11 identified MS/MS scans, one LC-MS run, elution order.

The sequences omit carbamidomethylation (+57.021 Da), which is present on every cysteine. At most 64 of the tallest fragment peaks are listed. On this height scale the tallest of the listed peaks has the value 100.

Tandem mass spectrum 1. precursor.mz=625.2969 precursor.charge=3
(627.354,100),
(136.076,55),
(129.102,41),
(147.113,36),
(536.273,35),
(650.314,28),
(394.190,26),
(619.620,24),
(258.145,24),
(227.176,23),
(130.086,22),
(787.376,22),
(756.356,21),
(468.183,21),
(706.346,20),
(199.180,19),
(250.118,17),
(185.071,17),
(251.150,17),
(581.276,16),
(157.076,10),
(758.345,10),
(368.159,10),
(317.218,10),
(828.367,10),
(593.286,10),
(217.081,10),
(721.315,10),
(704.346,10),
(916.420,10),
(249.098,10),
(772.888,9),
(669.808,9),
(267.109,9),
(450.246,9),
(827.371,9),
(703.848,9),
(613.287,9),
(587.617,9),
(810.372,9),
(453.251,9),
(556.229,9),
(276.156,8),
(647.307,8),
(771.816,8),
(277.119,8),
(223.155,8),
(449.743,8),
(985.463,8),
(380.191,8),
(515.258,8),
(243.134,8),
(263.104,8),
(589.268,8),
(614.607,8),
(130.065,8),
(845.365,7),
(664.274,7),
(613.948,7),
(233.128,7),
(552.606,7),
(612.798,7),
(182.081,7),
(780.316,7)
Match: NSEHITYLEHNPYEK
ID confidence: 0.99
Taxon: Homo sapiens
Matched peaks:
147.113  y1+
276.156  y2+
536.273  y4+
650.314  y5+
787.376  y6+
394.190  y6++
916.420  y7+
515.258  y8++
647.307  y10++
703.848  y11++
468.183  b4+
581.276  b5+
845.365  b7+
669.808  b11++
129.102  y1-H2O+
130.086  y1-NH3+
258.145  y2-H2O+
130.065  y2-NH3++
827.371  b7-H2O+
828.367  b7-NH3+
619.620  precursor-NH3+++
217.081  internal SE
223.155  internal HI-CO
243.134  internal LE
249.098  internal EH-H2O
251.150  internal HI
267.109  internal EH
380.191  internal EHI
136.076  imm. Y
704.346  y11++ iso1

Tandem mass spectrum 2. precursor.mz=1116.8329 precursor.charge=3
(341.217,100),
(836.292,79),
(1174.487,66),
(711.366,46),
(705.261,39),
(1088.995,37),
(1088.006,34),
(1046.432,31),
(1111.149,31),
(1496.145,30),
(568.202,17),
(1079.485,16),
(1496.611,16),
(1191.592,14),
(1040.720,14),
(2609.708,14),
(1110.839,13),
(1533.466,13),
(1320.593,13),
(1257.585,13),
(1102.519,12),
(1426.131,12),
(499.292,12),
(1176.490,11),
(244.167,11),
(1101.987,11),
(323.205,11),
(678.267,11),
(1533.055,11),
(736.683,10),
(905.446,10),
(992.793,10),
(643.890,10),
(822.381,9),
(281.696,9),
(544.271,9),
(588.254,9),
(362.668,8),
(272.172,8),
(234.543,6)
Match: [Carbamyl]-SENHGHMPLQPNASLNEEEGTQGHPDGTPPK
ID confidence: 0.90
Taxon: Homo sapiens
Matched peaks:
244.167  y2+
341.217  y3+
499.292  y5+
711.366  y7+
905.446  y9+
1191.592  y12+
1320.593  y13+
1088.006  y21++
568.202  b5+
705.261  b6+
1046.432  b9+
1174.487  b10+
1079.485  b19++
323.205  y3-H2O+
1496.145  b28-NH3++
1110.839  precursor-H2O+++
1111.149  precursor-NH3+++

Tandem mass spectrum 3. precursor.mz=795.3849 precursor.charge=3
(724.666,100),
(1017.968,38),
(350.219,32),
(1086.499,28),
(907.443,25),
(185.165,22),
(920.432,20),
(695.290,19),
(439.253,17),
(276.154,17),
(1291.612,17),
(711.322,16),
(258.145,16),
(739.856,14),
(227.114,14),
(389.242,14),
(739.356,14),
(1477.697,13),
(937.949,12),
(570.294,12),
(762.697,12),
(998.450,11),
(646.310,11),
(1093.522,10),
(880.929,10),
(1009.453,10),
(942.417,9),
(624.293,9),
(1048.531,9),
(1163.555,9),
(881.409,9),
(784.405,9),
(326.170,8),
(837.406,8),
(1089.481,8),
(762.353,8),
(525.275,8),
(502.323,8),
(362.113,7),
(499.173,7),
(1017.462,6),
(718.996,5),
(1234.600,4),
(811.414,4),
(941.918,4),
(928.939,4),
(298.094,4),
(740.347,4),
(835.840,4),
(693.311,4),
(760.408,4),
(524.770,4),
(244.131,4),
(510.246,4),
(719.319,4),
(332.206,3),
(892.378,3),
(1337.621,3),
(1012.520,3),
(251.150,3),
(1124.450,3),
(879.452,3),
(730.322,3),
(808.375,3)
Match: VIHCNSPVWGADKCEELLEK
ID confidence: 0.99
Taxon: Homo sapiens
Matched peaks:
276.154  y2+
389.242  y3+
502.323  y4+
760.408  y6+
920.432  y7+
1048.531  y8+
524.770  y8++
1163.555  y9+
1234.600  y10+
1291.612  y11+
646.310  y11++
1477.697  y12+
739.356  y12++
837.406  y14++
880.929  y15++
937.949  y16++
1017.968  y17++
1086.499  y18++
724.666  y18+++
350.219  b3+
510.246  b4+
624.293  b5+
711.322  b6+
808.375  b7+
907.443  b8+
1093.522  b9+
941.918  b16++
998.450  b17++
258.145  y2-H2O+
928.939  y16-H2O++
1009.453  y17-NH3++
332.206  b3-H2O+
693.311  b6-H2O+
185.165  a2+
879.452  a8+
244.131  internal DK
251.150  internal IH
298.094  internal HC
362.113  internal CNS
499.173  internal HCNS
739.856  y12++ iso1

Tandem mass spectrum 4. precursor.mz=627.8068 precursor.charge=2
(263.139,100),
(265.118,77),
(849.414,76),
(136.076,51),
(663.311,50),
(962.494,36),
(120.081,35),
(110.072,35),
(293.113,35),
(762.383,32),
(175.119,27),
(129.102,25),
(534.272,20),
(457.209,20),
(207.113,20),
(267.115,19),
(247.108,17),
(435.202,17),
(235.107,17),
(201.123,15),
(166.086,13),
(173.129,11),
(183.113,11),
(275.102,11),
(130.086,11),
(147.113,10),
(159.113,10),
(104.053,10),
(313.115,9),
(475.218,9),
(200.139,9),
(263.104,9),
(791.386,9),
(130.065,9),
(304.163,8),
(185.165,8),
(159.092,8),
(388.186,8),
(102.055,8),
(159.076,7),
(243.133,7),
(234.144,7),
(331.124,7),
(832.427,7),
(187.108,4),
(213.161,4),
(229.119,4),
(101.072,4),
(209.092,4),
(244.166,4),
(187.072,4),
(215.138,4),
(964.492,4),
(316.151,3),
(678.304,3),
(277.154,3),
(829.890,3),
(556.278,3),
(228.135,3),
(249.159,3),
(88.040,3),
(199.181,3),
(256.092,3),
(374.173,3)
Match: EYLSVEVMER
ID confidence: 0.99
Taxon: Homo sapiens
Matched peaks:
175.119  y1+
304.163  y2+
435.202  y3+
534.272  y4+
663.311  y5+
762.383  y6+
849.414  y7+
962.494  y8+
293.113  b2+
275.102  b2-H2O+
388.186  b3-H2O+
475.218  b4-H2O+
102.055  a1+
265.118  a2+
159.113  internal SV-CO
173.129  internal LS-CO
183.113  internal LS-H2O
187.108  internal SV
201.123  internal LS
229.119  internal VE
249.159  internal YL-CO
277.154  internal YL
316.151  internal SVE
104.053  imm. M
136.076  imm. Y

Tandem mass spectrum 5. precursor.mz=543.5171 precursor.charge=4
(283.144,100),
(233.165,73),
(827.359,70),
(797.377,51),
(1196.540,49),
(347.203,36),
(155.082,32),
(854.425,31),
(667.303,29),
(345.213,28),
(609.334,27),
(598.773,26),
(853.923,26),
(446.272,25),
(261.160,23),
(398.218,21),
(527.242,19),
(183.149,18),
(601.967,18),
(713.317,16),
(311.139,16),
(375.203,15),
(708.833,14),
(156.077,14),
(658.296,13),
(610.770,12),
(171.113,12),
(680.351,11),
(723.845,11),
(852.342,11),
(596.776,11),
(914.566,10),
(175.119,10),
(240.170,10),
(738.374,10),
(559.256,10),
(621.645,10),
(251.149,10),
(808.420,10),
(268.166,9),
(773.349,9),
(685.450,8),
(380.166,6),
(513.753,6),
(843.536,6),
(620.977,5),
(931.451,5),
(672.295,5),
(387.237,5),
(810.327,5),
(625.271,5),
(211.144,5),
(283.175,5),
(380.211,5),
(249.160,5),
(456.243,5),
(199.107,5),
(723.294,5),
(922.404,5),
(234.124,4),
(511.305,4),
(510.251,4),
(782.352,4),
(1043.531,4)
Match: FYGPIFIHPEETEHEPTK
ID confidence: 0.90
Taxon: Homo sapiens
Matched peaks:
345.213  y3+
1196.540  y10+
598.773  y10++
667.303  y11++
723.845  y12++
797.377  y13++
853.923  y14++
601.967  y15+++
620.977  y16+++
311.139  b2+
456.243  y4-H2O+
658.296  y11-H2O++
283.144  a2+
268.166  internal GPI
398.218  internal FIH
511.305  internal IFIH
723.294  internal PEETEH
854.425  y14++ iso1

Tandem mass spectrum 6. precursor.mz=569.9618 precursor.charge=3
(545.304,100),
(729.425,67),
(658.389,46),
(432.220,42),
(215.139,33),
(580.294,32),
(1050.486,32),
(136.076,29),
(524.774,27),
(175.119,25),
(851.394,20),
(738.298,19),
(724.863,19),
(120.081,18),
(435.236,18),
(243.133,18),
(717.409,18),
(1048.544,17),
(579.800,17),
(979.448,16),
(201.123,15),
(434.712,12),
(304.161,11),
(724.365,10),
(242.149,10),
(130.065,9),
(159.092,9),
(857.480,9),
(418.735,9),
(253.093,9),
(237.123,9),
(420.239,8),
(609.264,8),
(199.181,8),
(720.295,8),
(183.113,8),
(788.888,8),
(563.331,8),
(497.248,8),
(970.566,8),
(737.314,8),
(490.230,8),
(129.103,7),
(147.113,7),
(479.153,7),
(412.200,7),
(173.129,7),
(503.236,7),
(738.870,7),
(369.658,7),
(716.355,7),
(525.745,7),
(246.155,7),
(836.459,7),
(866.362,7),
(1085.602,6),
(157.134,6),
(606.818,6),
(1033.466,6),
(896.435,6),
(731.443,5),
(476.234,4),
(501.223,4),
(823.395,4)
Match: LEQDHDLQAILQER
ID confidence: 0.99
Taxon: Homo sapiens
Matched peaks:
175.119  y1+
304.161  y2+
432.220  y3+
545.304  y4+
658.389  y5+
729.425  y6+
857.480  y7+
970.566  y8+
1085.602  y9+
243.133  b2+
738.298  b6+
369.658  b6++
851.394  b7+
979.448  b8+
490.230  b8++
1050.486  b9+
525.745  b9++
420.239  y7-H2O++
724.365  y12-H2O++
724.863  y12-NH3++
788.888  y13-H2O++
720.295  b6-H2O+
1033.466  b9-NH3+
215.139  a2+
823.395  a7+
242.149  internal LQ
253.093  internal DH

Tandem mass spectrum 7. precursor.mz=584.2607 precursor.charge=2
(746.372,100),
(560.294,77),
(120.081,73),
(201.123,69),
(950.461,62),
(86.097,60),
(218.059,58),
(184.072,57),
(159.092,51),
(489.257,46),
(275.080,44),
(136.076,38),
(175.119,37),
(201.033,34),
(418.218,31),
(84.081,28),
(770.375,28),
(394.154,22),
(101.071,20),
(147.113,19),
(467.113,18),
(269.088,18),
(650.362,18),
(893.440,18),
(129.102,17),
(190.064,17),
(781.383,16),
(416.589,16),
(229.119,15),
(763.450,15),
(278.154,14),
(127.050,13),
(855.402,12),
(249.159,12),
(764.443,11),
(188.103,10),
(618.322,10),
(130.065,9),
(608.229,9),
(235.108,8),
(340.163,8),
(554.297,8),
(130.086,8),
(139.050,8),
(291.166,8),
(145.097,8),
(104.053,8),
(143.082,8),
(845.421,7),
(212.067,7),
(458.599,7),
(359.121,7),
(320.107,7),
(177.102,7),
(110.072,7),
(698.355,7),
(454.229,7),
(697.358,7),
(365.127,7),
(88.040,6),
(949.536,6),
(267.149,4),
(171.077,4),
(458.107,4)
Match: GCGFWAAGWR
ID confidence: 0.99
Taxon: Homo sapiens
Matched peaks:
175.119  y1+
418.218  y3+
489.257  y4+
560.294  y5+
746.372  y6+
893.440  y7+
950.461  y8+
218.059  b2+
275.080  b3+
608.229  b5+
190.064  a2+
143.082  internal AA
365.127  internal CGF
120.081  imm. F
159.092  imm. W

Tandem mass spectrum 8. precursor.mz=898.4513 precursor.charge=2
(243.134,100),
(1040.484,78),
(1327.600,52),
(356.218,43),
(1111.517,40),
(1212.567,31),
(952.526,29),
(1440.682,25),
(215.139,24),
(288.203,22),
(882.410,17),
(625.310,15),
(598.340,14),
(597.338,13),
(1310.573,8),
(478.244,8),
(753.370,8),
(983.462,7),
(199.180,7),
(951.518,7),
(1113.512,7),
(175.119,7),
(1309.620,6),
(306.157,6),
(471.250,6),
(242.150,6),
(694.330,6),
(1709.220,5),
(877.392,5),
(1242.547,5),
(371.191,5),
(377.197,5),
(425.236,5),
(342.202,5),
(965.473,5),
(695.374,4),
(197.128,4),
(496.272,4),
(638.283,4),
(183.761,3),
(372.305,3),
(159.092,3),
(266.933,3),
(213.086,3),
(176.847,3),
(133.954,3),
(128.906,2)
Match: LEILDTAGTEQFTAMR
ID confidence: 0.99
Matched peaks:
175.119  y1+
306.157  y2+
377.197  y3+
478.244  y4+
625.310  y5+
753.370  y6+
882.410  y7+
983.462  y8+
1040.484  y9+
1111.517  y10+
1212.567  y11+
1327.600  y12+
1440.682  y13+
243.134  b2+
356.218  b3+
1310.573  y12-NH3+
215.139  a2+
342.202  internal ILD

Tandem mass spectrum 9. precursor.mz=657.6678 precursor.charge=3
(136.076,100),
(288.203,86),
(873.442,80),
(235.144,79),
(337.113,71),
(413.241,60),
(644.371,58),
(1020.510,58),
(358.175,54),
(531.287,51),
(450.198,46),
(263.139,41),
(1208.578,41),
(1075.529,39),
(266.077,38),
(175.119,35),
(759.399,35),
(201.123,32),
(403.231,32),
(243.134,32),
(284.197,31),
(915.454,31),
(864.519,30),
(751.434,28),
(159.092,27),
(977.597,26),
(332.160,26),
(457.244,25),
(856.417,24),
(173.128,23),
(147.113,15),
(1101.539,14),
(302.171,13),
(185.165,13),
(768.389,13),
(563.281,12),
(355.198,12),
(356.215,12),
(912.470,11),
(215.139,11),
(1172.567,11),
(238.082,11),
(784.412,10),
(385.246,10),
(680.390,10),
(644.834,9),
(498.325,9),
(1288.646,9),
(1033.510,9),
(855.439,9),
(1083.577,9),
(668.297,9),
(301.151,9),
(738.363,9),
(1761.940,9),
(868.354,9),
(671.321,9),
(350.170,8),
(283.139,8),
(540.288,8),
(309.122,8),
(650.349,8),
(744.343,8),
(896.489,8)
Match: VYSITAQSTFNDLQDLR
ID confidence: 0.99
Matched peaks:
175.119  y1+
288.203  y2+
403.231  y3+
531.287  y4+
644.371  y5+
759.399  y6+
873.442  y7+
1020.510  y8+
1208.578  y10+
263.139  b2+
350.170  b3+
855.439  y7-H2O+
856.417  y7-NH3+
332.160  b3-H2O+
235.144  a2+
173.128  internal SI-CO
201.123  internal SI
215.139  internal IT
283.139  internal TAQ-H2O
301.151  internal TAQ
302.171  internal SIT
450.198  internal STFN
136.076  imm. Y

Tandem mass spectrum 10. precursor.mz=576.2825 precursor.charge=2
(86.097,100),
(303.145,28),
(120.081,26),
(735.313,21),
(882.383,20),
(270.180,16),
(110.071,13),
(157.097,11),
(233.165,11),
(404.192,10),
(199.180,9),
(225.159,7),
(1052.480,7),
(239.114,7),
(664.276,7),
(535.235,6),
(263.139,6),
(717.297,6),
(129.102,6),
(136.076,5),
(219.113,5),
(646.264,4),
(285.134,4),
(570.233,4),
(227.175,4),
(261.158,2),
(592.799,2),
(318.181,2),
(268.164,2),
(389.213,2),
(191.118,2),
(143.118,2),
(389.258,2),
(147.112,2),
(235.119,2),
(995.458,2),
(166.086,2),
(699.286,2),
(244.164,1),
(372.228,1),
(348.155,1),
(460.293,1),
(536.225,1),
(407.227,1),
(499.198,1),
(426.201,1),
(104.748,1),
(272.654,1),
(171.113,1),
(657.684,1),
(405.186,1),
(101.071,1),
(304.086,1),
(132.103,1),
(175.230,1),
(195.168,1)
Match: VGLFAEMTHF
ID confidence: 0.99
Taxon: Homo sapiens
Matched peaks:
166.086  y1+
303.145  y2+
404.192  y3+
535.235  y4+
664.276  y5+
735.313  y6+
882.383  y7+
995.458  y8+
1052.480  y9+
157.097  b2+
270.180  b3+
285.134  y2-H2O+
646.264  y5-H2O+
717.297  y6-H2O+
129.102  a2+
143.118  internal GL-CO
171.113  internal GL
191.118  internal FA-CO
219.113  internal FA
233.165  internal LF-CO
239.114  internal TH
261.158  internal LF
318.181  internal GLF
348.155  internal FAE
499.198  internal EMTH
86.097  imm. L/I
110.071  imm. H
120.081  imm. F

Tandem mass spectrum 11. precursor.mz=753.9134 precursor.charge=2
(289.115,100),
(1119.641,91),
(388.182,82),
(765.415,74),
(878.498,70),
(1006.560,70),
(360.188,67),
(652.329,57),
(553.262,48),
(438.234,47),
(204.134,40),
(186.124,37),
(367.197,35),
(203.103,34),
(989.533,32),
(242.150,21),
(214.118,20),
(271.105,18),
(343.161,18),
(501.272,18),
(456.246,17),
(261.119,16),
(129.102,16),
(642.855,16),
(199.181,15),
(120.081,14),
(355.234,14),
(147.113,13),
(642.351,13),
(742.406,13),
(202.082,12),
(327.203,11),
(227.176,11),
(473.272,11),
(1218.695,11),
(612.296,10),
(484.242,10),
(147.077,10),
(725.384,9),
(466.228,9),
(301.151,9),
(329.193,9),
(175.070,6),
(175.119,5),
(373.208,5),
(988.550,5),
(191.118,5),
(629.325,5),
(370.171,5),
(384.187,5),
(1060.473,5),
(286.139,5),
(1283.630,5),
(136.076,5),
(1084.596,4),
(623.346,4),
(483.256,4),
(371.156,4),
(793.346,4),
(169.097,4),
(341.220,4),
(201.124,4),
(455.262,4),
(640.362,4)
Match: SSNVLQLIVDAYGK
ID confidence: 0.99
Taxon: Homo sapiens
Matched peaks:
147.113  y1+
204.134  y2+
367.197  y3+
438.234  y4+
553.262  y5+
652.329  y6+
765.415  y7+
878.498  y8+
1006.560  y9+
1119.641  y10+
175.070  b2+
289.115  b3+
388.182  b4+
501.272  b5+
629.325  b6+
742.406  b7+
129.102  y1-H2O+
186.124  y2-H2O+
988.550  y9-H2O+
989.533  y9-NH3+
271.105  b3-H2O+
370.171  b4-H2O+
371.156  b4-NH3+
483.256  b5-H2O+
484.242  b5-NH3+
612.296  b6-NH3+
725.384  b7-NH3+
147.077  a2+
261.119  a3+
360.188  a4+
473.272  a5+
199.181  internal LI-CO
202.082  internal SN
214.118  internal NV
227.176  internal LI
242.150  internal LQ
286.139  internal VDA
301.151  internal SNV
327.203  internal NVL
341.220  internal VLQ
355.234  internal LQL
455.262  internal NVLQ
136.076  imm. Y

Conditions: Biological source: Homo sapiens. Sample details: material: peripheral blood mononuclear cell nuclear extract; treatment: none (nuclear proteome); extract: nuclear extract, FASP digest; method: label-free, SAX fractionation; fraction: SAX pH 5. These are HCD spectra.